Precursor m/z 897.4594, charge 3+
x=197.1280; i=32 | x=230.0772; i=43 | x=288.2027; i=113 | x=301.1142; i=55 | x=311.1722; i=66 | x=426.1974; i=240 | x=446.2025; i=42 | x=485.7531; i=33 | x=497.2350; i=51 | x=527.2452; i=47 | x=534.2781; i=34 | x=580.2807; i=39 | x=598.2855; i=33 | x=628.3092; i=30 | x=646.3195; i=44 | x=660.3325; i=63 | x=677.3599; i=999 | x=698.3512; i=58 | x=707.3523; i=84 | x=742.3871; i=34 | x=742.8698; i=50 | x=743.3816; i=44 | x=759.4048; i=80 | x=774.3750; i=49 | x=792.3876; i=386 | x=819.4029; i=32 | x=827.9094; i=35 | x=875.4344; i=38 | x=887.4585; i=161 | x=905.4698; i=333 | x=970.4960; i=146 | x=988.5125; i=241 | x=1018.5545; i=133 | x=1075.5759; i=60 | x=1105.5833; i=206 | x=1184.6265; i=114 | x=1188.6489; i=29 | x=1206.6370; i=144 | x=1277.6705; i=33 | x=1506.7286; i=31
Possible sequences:
#1 IPSFNTVQTPVNDATSLLDPYEIR, 99%
Modifications: none; Formula: C120H188N30O40; Mass error: -1.3 ppm; Backbone bonds with an ion: 13 of 23; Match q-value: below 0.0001; Observed mass: 2689.356 Da
Fragment matches: 677.3599 [y5]; 792.3876 [y6]; 905.4698 [y7]; 988.5125 [b9]; 426.1974 [internal PVND]; 1105.5833 [y9]; 887.4585 [b8]; 970.4960 [b9-H2O]; 1206.6370 [y10]; 1018.5545 [y8]; 1184.6265 [b11]; 288.2027 [y2]; 759.4048 [b7]; 311.1722 [internal PVN]; 660.3325 [b6]; 301.1142 [internal NDA]; 497.2350 [internal PVNDA]; 774.3750 [y6-H2O]; 646.3195 [internal PSFNTV]; 230.0772 [internal ND]; 446.2025 [internal PSFN]; 1277.6705 [y11]; 598.2855 [internal PVNDAT]; 197.1280 [internal PV]; 1506.7286 [y13]

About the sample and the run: This one is from Maribacter sp. MAR_2009_72. Sample conditions: strain: MAR_2009_72 (DSM 29384); material: cells; medium: HaHa_100V with 0.3 g/L casamino acids; treatment: galactose; dose: 2 g/L; time: harvest at OD600 0.25. Proteins were cut into peptides with trypsin. Peptides were fragmented with HCD and the spectra were recorded on Q Exactive HF.